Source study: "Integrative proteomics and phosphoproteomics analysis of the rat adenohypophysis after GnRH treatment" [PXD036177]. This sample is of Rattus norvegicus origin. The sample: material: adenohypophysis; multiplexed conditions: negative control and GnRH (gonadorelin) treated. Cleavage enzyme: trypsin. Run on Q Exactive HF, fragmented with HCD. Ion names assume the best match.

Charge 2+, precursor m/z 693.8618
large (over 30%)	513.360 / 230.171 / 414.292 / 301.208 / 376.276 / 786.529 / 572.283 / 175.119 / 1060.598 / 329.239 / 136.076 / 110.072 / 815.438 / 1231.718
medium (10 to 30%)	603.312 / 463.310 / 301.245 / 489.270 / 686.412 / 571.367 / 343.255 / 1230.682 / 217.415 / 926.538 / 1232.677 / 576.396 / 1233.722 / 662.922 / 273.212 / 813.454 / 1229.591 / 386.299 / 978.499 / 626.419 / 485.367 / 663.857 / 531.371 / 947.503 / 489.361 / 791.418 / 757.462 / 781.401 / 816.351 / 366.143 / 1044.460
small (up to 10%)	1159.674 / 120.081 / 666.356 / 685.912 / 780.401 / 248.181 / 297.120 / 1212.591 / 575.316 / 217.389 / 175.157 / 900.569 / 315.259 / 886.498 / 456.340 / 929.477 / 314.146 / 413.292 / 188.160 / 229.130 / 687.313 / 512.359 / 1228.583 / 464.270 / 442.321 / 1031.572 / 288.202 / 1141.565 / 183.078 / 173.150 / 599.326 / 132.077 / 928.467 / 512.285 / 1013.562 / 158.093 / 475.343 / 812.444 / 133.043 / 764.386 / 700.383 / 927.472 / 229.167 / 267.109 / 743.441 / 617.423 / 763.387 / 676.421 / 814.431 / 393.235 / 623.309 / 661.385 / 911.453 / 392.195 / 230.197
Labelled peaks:
ion	m/z
y1 +R	175.119
y4 +YYA	572.283
y5 +D	687.313
y6 +E	816.351
y8 +ID	1044.460
b1 +(+229.16)-L	343.255
b2 +I	456.340
b3 +D	571.367
b5 +ED	815.438
b6 +Y	978.499
b7 +Y	1141.565
b8 +A	1212.591
y1-NH3	158.093
y2-NH3	229.130
y3-NH3	392.195
a1	315.259
Y immonium	136.076
tag ion	230.171
Candidate peptides:
1. (+229.16)-LIDEDYYAR, almost certain
Error: +4.4 ppm | Matched intensity: 24% | Bonds covered: 8 of 8 | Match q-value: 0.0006 | Source protein: Splicing factor 3B subunit 1 (Sf3b1, G3V7T6) | Taxon: Rattus norvegicus | Stretches of unproven order: none